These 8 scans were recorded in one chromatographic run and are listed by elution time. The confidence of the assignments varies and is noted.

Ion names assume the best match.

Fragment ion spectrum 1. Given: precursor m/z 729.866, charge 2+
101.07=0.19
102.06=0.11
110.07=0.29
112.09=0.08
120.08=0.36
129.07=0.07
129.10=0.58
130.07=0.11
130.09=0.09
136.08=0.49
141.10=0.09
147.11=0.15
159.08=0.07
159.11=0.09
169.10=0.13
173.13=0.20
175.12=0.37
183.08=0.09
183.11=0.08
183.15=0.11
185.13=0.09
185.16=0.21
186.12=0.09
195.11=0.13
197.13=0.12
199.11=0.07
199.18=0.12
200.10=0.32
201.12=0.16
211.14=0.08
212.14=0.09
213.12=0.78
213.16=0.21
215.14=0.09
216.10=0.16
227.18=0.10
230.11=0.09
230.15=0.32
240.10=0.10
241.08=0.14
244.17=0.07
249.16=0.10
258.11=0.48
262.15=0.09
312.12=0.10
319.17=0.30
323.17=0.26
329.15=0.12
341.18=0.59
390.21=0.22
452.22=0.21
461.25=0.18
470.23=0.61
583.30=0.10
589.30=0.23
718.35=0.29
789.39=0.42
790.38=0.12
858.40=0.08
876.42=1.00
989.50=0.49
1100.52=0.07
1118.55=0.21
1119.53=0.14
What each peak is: 175.12 = y1 +R; 262.15 = y2 +S; 319.17 = y3 +G; 390.21 = y4 +A; 461.25 = y5 +A; 589.30 = y6 +Q; 718.35 = y7 +E; 789.39 = y8 +A; 876.42 = y9 +S; 989.50 = y10 +L; 1118.55 = y11 +E; 213.12 = b2 +[+27.9949]-LA; 341.18 = b3 +Q; 470.23 = b4 +E; 583.30 = b5 +L; 858.40 = y9-H2O; 1100.52 = y11-H2O; 195.11 = b2-H2O; 323.17 = b3-H2O; 452.22 = b4-H2O; 185.13 = a2; 129.07 = internal-AG; 159.08 = internal-SA; 173.13 = internal-LS-CO; 183.11 = internal-LS-H2O; 200.10 = internal-AQ; 201.12 = internal-LS; 216.10 = internal-AGS; 230.11 = internal-QE-CO; 240.10 = internal-QE-H2O; 258.11 = internal-QE; 329.15 = internal-AQE; 101.07 = imm(Q); 102.06 = imm(E); 112.09 = imm(R-NH3)
Candidate: [+27.9949]-LAQELSAEQAAGSR
Confidence in the match: 0.85
Next best: none of these, 0.15

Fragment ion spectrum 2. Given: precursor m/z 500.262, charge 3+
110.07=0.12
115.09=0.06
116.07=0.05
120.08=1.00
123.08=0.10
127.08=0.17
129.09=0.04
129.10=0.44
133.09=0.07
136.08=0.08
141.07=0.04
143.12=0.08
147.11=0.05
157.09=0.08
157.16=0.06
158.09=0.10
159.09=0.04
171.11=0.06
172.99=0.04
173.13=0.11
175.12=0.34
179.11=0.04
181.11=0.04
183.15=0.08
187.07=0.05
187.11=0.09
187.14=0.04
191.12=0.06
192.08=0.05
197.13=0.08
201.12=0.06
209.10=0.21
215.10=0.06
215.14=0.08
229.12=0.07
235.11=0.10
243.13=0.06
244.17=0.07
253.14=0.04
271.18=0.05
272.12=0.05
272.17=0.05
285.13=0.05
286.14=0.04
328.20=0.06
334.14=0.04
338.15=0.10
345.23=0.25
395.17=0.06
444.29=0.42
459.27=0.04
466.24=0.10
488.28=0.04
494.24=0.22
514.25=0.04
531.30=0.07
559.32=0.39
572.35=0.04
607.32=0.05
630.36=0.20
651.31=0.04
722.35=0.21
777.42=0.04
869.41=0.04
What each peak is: 175.12 = y1 +R; 345.23 = y3 +GL; 444.29 = y4 +V; 559.32 = y5 +D; 630.36 = y6 +A; 777.42 = y7 +F; 209.10 = b2 +AH; 338.15 = b3 +E; 395.17 = b4 +G; 494.24 = b5 +V; 607.32 = b6 +L; 722.35 = b7 +D; 869.41 = b8 +F; 158.09 = y1-NH3; 271.18 = y2-NH3; 328.20 = y3-NH3; 181.11 = a2; 466.24 = a5; 143.12 = internal-GL-CO; 171.11 = internal-GL; 187.07 = internal-EG; 187.11 = internal-DV-CO; 201.12 = internal-LD-CO; 215.10 = internal-DV; 229.12 = internal-LD; 272.12 = internal-DVG; 286.14 = internal-EGV; 334.14 = internal-DFA; 110.07 = imm(H); 120.08 = imm(F)
Candidate: AHEGVLDFADVGLR
Confidence in the match: 0.99

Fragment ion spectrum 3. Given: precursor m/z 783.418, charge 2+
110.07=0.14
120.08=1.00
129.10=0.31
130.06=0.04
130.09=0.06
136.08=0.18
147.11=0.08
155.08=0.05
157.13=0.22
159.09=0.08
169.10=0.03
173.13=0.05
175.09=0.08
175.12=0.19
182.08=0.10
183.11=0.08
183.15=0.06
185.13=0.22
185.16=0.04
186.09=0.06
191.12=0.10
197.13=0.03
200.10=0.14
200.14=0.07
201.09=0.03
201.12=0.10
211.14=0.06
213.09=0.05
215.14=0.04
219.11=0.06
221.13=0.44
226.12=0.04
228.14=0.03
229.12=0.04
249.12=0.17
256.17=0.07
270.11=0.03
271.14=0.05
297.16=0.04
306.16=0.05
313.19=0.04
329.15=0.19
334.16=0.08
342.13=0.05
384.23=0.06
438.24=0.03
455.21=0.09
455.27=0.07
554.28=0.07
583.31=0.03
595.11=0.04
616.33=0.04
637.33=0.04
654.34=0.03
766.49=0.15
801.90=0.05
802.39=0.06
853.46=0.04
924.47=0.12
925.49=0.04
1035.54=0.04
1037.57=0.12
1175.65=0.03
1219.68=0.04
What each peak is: 182.08 = y1 +Y; 329.15 = y2 +F; 185.13 = b2 +AL; 256.17 = b3 +A; 384.23 = b4 +Q; 455.27 = b5 +A; 924.47 = b9; 1037.57 = b10 +L; 438.24 = b5-NH3; 1219.68 = b12-H2O; 157.13 = a2; 271.14 = internal-AQA; 313.19 = internal-LAQ; 342.13 = internal-PDE; 554.28 = internal-PDELV; 120.08 = imm(F); 136.08 = imm(Y)
Candidate: ALAQAKPDELVTFY
Confidence in the match: 0.99

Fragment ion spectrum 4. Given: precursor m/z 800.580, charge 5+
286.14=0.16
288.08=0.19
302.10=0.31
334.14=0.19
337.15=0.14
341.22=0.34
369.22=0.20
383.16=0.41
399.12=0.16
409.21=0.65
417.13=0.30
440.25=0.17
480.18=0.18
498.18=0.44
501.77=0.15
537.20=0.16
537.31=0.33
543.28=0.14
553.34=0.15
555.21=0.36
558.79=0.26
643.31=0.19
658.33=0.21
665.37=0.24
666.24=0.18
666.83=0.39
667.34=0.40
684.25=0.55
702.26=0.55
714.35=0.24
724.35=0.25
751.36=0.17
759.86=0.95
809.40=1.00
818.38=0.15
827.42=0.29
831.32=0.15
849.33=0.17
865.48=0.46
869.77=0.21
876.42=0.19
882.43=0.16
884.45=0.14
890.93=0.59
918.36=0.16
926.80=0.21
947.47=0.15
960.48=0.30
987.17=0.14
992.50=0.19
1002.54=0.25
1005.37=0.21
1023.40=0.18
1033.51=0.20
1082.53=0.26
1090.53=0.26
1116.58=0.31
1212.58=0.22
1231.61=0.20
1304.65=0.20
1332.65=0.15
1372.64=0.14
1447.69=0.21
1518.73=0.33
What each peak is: 409.21 = y3 +FDK; 537.31 = y4 +K; 665.37 = y5 +Q; 865.48 = y7 +SI; 1002.54 = y8 +H; 501.77 = y8++; 1116.58 = y9 +N; 558.79 = y9++; 1231.61 = y10 +D; 1332.65 = y11 +T; 666.83 = y11++; 1447.69 = y12 +D; 724.35 = y12++; 1518.73 = y13 +A; 759.86 = y13++; 809.40 = y14++ +V; 890.93 = y15++ +Y; 947.47 = y16++ +I; 1090.53 = y19++ +DGN; 869.77 = y23+++; 992.50 = y27+++; 286.14 = b3 +EGV; 702.26 = b7; 849.33 = b8 +F; 1023.40 = b10 +SS; 751.36 = y13-NH3++; 882.43 = y15-NH3++; 383.16 = b4-H2O; 498.18 = b5-H2O; 555.21 = b6-H2O; 684.25 = b7-H2O; 831.32 = b8-H2O; 918.36 = b9-H2O; 1005.37 = b10-H2O; 288.08 = internal-DDG; 302.10 = internal-DGE; 334.14 = internal-GEF; 369.22 = internal-PTGI; 417.13 = internal-DDGE; 440.25 = internal-PTGIA; 553.34 = internal-PTGIAL; 667.34 = y11++ M+1
Candidate: EGVDDGEFSSPTGIALDKDGNIYVADTDNHSIQKFDK picked at isotope +1
Confidence in the match: 0.60
Next best: EGVDDGEFSSPTGIALDKDGN[+0.9840]IYVADTDNHSIQKFDK, 0.35
Deamidation and a 13C precursor both add about 1 Da.

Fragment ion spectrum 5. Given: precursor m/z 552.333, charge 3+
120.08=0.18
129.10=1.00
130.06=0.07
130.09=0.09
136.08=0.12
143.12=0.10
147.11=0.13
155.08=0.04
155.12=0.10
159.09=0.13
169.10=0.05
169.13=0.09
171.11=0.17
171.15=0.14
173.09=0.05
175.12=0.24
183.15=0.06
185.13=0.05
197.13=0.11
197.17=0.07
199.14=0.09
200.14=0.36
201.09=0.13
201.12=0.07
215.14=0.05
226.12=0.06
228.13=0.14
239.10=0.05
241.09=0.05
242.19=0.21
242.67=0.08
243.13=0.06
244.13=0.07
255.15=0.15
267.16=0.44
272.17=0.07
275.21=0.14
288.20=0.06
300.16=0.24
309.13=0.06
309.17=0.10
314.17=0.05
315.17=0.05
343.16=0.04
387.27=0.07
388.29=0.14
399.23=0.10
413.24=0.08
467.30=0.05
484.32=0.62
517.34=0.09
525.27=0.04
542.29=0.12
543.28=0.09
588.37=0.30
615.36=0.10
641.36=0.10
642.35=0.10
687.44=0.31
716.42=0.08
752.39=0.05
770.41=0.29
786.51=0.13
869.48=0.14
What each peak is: 147.11 = y1 +K; 275.21 = y2 +K; 388.29 = y3 +L; 517.34 = y4 +E; 588.37 = y5 +A; 687.44 = y6 +V; 786.51 = y7 +V; 228.13 = b2 +[+57.0215]-GI; 343.16 = b3 +D; 542.29 = b5 +KA; 641.36 = b6 +V; 770.41 = b7 +E; 869.48 = b8 +V; 129.10 = y1-H2O; 130.09 = y1-NH3; 525.27 = b5-NH3; 752.39 = b7-H2O; 200.14 = a2; 315.17 = a3; 300.16 = internal-AVE; 314.17 = internal-AEL; 399.23 = internal-AVEV; 413.24 = internal-VAEL
Candidate: [+57.0215]-GIDKAVEVVVAELKK
Confidence in the match: 0.60
Next best: GID[+57.0215]KAVEVVVAELKK, 0.05; none of these, 0.35
Same sequence; the site is what is uncertain.

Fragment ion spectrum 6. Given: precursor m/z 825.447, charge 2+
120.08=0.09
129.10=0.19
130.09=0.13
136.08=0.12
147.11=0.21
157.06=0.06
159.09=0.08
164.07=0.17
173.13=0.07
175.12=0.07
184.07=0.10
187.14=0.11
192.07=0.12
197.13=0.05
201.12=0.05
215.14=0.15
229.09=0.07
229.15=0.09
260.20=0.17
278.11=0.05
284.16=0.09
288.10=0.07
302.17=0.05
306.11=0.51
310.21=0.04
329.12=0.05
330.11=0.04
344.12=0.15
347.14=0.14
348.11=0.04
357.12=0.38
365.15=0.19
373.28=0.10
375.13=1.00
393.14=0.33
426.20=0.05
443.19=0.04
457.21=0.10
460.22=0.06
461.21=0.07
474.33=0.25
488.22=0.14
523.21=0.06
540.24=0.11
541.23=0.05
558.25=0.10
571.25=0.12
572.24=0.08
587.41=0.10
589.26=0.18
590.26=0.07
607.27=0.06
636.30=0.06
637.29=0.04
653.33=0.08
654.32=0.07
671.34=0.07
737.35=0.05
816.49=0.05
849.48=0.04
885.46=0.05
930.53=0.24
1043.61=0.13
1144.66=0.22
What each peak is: 147.11 = y1 +K; 260.20 = y2 +L; 373.28 = y3 +L; 474.33 = y4 +T; 587.41 = y5 +I; 816.49 = y7 +ND; 930.53 = y8 +N; 1043.61 = y9 +I; 1144.66 = y10 +T; 192.07 = b1 +[+27.9949]-Y; 306.11 = b2 +N; 393.14 = b3 +S; 607.27 = b5 +LT; 129.10 = y1-H2O; 130.09 = y1-NH3; 288.10 = b2-H2O; 375.13 = b3-H2O; 488.22 = b4-H2O; 589.26 = b5-H2O; 164.07 = a1; 278.11 = a2; 365.15 = a3; 173.13 = internal-SL-CO; 187.14 = internal-LT-CO; 197.13 = internal-LT-H2O; 201.12 = internal-SL; 215.14 = internal-LT; 229.09 = internal-NN; 284.16 = internal-SLT-H2O; 302.17 = internal-SLT; 344.12 = internal-NND; 457.21 = internal-INND; 136.08 = imm(Y)
Candidate: [+27.9949]-YNSLTINNDITLLK
Confidence in the match: 0.90

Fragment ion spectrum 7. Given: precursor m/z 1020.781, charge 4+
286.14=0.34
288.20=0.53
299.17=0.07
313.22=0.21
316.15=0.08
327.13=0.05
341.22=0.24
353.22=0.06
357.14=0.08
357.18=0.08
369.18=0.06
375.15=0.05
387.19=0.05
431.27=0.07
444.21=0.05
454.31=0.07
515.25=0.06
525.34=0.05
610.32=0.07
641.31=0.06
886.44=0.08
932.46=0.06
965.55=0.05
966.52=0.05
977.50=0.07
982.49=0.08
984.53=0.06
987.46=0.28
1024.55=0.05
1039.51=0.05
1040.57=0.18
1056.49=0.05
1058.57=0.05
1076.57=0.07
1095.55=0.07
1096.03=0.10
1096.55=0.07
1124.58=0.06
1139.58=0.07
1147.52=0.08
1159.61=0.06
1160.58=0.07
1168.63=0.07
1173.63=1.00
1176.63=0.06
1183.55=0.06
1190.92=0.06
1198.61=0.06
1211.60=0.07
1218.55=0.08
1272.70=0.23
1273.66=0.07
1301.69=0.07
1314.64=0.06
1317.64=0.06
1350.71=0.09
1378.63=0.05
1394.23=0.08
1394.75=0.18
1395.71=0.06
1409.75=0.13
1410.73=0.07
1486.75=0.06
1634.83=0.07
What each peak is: 288.20 = y2 +LR; 977.50 = y8; 1076.57 = y9 +V; 1173.63 = y10 +P; 1272.70 = y11 +V; 1409.75 = y12 +H; 1350.71 = y24++; 1394.23 = y25++ +S; 1486.75 = y27++ +GQ; 341.22 = b4; 1378.63 = b14; 1058.57 = y9-H2O; 610.32 = b7-H2O; 313.22 = a4; 286.14 = internal-GID; 299.17 = internal-NLA; 316.15 = internal-SID; 357.18 = internal-ENL
Candidate: AVGIDTASIDYGQSTGFEAHVVLLSHHVPVFENLADLR picked at isotope +2
Confidence in the match: 0.90

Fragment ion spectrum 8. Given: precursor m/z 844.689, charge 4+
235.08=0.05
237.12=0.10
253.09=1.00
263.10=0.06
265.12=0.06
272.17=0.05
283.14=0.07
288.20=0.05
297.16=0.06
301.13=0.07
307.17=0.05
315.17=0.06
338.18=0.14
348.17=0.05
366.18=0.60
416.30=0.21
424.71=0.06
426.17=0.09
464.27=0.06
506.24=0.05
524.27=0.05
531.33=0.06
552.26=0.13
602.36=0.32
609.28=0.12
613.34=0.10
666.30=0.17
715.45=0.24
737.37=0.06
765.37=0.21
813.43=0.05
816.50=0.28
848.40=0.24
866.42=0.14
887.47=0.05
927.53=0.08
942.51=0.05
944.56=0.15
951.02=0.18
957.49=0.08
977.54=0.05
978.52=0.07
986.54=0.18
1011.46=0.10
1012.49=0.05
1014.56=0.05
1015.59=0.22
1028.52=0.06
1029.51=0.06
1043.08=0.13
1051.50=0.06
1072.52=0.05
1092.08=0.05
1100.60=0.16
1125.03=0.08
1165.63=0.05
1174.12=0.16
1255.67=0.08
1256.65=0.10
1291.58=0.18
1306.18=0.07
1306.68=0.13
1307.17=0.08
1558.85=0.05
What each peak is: 416.30 = y3 +RLK; 531.33 = y4 +D; 602.36 = y5 +A; 715.45 = y6 +L; 816.50 = y7 +T; 944.56 = y8 +Q; 1015.59 = y9 +A; 951.02 = y17++; 986.54 = y18++ +A; 1043.08 = y19++ +I; 1100.60 = y20++ +D; 1174.12 = y21++ +F; 1255.67 = y22++ +Y; 1306.18 = y23++ +T; 253.09 = b2 +[+27.9949]-SH; 366.18 = b3 +L; 552.26 = b4 +W; 609.28 = b5 +G; 666.30 = b6 +G; 765.37 = b7 +V; 866.42 = b8 +T; 1291.58 = b11 +YFD; 927.53 = y8-NH3; 464.27 = y8-NH3++; 942.51 = y17-NH3++; 977.54 = y18-H2O++; 1092.08 = y20-NH3++; 1165.63 = y21-NH3++; 235.08 = b2-H2O; 348.17 = b3-H2O; 848.40 = b8-H2O; 424.71 = b8-H2O++; 506.24 = b9-H2O++; 338.18 = a3; 737.37 = a7; 237.12 = internal-TY-CO; 263.10 = internal-FD; 265.12 = internal-TY; 301.13 = internal-WGG; 315.17 = internal-GGVT; 426.17 = internal-YFD; 1306.68 = y23++ M+1
Candidate: [+27.9949]-SHLWGGVTYFDIAGERPGEFIAQTLADRLK
Confidence in the match: 0.90

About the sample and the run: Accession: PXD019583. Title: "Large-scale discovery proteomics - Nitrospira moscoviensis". The sample material stems from Nitrospira moscoviensis. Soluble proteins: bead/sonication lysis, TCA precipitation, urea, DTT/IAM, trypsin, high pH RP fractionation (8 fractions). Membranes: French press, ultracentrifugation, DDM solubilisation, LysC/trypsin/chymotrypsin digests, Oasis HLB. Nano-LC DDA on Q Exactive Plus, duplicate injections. Conditions of this sample: strain: M-1; genome: NZ_CP011801.1; material: cells; medium: NOB mineral salts medium with nitrite; setting: membrane bioreactor, steady state; extract: membrane protein fraction (DDM solubilised). Enzymatic digestion was performed using trypsin.